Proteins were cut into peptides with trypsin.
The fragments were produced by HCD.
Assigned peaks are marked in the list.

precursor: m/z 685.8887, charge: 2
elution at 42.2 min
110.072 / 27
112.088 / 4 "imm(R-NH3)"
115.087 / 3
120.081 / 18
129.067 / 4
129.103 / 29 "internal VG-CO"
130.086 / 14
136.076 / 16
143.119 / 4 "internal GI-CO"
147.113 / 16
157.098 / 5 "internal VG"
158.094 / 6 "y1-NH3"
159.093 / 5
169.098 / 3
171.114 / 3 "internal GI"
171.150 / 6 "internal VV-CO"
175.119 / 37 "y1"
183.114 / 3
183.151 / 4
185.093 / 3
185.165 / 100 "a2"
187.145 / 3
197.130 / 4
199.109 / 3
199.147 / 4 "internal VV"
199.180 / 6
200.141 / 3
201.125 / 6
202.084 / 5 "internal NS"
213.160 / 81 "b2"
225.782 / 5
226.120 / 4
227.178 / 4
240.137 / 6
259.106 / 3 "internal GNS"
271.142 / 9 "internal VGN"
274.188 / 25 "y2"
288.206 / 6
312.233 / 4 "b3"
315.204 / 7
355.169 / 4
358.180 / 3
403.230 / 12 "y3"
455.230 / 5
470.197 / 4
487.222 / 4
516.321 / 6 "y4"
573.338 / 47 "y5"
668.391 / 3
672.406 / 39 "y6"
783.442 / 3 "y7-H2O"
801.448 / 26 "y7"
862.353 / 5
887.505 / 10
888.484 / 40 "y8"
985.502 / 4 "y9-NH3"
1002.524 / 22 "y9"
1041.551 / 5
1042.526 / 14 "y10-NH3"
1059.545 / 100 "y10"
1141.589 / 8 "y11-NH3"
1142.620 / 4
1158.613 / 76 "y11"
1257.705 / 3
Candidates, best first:
- LVVGNSEVGIEVR: secure, 99%
Mods: none
Chemical formula: C59H103N17O20
Precursor error: +4.6 ppm
Cleavages seen: 11 of 12
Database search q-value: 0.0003
Order not shown by the fragments: L1-V2